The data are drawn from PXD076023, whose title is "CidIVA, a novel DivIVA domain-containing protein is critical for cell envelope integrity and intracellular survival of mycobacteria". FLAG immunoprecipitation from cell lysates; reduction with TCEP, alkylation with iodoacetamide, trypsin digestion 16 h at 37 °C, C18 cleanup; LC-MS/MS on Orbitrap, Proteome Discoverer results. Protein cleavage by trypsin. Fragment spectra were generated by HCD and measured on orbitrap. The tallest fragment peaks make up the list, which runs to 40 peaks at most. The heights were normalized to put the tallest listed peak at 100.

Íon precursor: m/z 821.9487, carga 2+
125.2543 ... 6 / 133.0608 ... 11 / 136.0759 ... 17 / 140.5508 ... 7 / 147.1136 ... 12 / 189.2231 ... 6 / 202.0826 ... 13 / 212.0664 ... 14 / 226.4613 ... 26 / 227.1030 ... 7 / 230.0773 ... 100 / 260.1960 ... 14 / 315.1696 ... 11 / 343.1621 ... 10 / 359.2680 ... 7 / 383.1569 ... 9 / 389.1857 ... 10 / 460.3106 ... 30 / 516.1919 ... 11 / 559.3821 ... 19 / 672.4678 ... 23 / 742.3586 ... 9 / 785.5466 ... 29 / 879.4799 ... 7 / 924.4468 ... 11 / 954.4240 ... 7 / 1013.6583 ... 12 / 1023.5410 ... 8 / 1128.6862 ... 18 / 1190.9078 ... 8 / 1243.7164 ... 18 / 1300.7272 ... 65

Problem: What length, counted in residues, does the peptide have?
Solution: The peptide is 15 residues long.

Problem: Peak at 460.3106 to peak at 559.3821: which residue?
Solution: A gap of 99.0715 fits valine (V), residue mass 99.0684.

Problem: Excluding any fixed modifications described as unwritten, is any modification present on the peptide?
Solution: Negative.

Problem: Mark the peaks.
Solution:
m/z 147.1136: y1
m/z 260.1960: y2
m/z 359.2680: y3
m/z 460.3106: y4
m/z 559.3821: y5
m/z 672.4678: y6
m/z 785.5466: y7
m/z 1013.6583: y9
m/z 1128.6862: y10
m/z 1243.7164: y11
m/z 1300.7272: y12
m/z 230.0773: b2
m/z 343.1621: b3
m/z 212.0664: b2-H2O
m/z 383.1569: b4-NH3
m/z 954.4240: b9-NH3
m/z 202.0826: a2
m/z 315.1696: a3

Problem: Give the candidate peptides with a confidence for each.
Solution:
  DNLGDDDLLLVTVLK [0.99]